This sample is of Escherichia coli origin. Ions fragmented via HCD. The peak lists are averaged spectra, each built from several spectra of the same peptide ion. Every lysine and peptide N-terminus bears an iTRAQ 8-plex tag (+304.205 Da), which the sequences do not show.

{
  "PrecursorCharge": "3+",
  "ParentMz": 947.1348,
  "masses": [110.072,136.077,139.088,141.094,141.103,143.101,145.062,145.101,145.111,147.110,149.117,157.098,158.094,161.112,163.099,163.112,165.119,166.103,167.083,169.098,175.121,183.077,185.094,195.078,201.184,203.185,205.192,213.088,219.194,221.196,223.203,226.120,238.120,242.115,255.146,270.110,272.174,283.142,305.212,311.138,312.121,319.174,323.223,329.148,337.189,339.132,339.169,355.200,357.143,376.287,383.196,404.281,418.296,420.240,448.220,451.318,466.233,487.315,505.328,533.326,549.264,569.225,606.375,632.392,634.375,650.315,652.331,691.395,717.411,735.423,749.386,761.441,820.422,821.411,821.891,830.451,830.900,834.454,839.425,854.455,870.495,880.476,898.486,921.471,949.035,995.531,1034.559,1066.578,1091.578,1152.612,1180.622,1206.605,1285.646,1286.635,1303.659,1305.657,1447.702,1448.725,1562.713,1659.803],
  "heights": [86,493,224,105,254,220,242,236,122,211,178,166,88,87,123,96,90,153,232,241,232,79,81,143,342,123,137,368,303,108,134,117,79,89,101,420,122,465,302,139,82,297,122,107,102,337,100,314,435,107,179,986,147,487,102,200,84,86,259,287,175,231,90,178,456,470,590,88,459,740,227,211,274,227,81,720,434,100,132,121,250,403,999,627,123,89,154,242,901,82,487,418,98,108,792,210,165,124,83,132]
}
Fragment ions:
175.121  y1 +R
319.174  y3 +SG
448.220  y4 +E
549.264  y5 +T
650.315  y6 +T
749.386  y7 +V
820.422  y8 +A
921.471  y9 +T
1034.559  y10 +I
1091.578  y11 +G
1206.605  y12 +N[Deamidated]
1303.659  y13 +P
652.331  y13++
1447.702  y15 +GS
1659.803  y17 +PN[Deamidated]
404.281  b1 +V
505.328  b2 +T
634.375  b3 +E
735.423  b4 +T
898.486  b5 +Y
995.531  b6 +P
1066.578  b7 +A
1180.622  b8 +N
158.094  y1-NH3
1285.646  y13-H2O
1286.635  y13-NH3
821.891  y17-NH3++
487.315  b2-H2O
717.411  b4-H2O
880.476  b5-H2O
376.287  a1
606.375  a3
870.495  a5
141.103  int(PA-CO)
145.062  int(GS)
157.098  int(SP-CO)
167.083  int(SP-H2O)
169.098  int(PA)
185.094  int(SP)
213.088  int(PN[Deamidated])
242.115  int(GSP)
270.110  int(PN[Deamidated]G)
283.142  int(PAN)
357.143  int(PN[Deamidated]GS)
383.196  int(PN[Deamidated]GI)
569.225  int(PN[Deamidated]GSPN[Deamidated])
136.077  immonium Y
305.212  cleaved tag
1448.725  y15 13C
Peptide: VTETYPANPN[Deamidated]GSPN[Deamidated]GITAVTTESGR
Confidence: 99%
Mods: deamidation on N10 and deamidation on N14
Calculated mass: 2838.3826 Da
Matched intensity: 64%
From protein: Phosphoribosylformylglycinamidine synthase (purL, P15254)
Residues: 1229-1253
Protein's organism: Escherichia coli